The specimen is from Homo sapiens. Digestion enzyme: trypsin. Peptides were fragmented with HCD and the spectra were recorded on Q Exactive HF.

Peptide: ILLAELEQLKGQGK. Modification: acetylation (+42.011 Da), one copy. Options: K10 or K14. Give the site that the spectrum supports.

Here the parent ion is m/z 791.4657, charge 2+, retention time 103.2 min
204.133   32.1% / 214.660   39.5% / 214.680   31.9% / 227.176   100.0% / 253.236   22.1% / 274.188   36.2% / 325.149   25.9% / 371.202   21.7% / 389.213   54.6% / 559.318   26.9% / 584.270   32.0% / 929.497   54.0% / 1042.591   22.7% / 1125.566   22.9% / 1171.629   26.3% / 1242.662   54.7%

The ion evidence from y2+ at 204.133 and y4+ at 389.213 matches a modified K10 and not a modification on K14. The location is K10: ILLAELEQLK[Acetyl]GQGK.

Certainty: confident, 99%
Peak labels: {"204.133": "y2+", "389.213": "y4+", "559.318": "y5+", "929.497": "y8+", "1042.591": "y9+", "1171.629": "y10+", "1242.662": "y11+", "227.176": "b2+", "371.202": "y4-H2O+"}